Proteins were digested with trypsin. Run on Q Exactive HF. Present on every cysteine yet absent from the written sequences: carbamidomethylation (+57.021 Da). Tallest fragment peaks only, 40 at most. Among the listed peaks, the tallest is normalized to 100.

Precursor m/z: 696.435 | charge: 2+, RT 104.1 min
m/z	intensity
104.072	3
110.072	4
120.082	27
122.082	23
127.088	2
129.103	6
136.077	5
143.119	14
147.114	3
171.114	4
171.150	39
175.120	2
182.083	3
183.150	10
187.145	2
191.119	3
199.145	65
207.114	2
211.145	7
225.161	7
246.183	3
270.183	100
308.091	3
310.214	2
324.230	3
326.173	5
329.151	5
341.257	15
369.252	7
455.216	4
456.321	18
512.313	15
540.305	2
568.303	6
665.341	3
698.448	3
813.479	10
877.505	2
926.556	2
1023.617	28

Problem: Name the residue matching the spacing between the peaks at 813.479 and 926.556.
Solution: The residue mass of leucine or isoleucine (L/I) is 113.084, which matches the gap of 113.077.

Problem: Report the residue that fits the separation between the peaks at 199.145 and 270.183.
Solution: The gap comes to 71.038. The residue that fits is alanine (A), residue mass 71.037.

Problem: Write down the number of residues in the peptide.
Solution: A total of 13 residues.

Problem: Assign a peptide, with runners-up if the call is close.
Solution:
- VVAVPLDELPIVK (confidence 99%)

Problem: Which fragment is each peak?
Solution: 129.103 y1-H2O+ | 143.119 internal VA-CO | 147.114 y1+ | 171.114 internal VA | 171.150 a2+ | 183.150 internal PL-CO | 199.145 b2+ | 211.145 internal PL | 246.183 y2+ | 270.183 b3+ | 310.214 internal VPL | 324.230 internal LPI | 326.173 internal PLD | 341.257 y3-H2O+ | 369.252 b4+ | 455.216 internal PLDE | 456.321 y4+ | 512.313 y9++ | 568.303 internal PLDEL | 698.448 y6+ | 813.479 y7+ | 926.556 y8+ | 1023.617 y9+